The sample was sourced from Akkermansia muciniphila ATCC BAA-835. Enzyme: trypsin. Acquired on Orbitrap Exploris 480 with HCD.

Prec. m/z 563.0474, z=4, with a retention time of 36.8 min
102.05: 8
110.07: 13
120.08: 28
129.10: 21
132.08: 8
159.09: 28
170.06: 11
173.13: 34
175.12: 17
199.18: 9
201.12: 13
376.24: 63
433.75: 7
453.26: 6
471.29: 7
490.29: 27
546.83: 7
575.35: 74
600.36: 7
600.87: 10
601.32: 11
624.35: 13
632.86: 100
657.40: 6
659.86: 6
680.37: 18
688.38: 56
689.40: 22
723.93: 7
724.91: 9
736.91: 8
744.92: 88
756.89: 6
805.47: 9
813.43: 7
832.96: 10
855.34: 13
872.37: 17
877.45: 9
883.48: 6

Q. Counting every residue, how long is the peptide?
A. The peptide has 19 residues.

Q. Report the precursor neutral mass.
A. 2248.160 Da = 4 × (m/z − 1.00728).

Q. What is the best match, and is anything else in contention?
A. WNFHDTAIDGILDVRHAIR, confident

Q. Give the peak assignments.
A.
mz,ion
175.12,y1
376.24,y6++
433.75,y7++
490.29,y8++
546.83,y9++
575.35,y10++
632.86,y11++
689.40,y12++
724.91,y13++
832.96,y15++
601.32,y16+++
872.37,b7
624.35,y11-NH3++
855.34,b7-NH3
110.07,imm H
120.08,imm F
159.09,imm W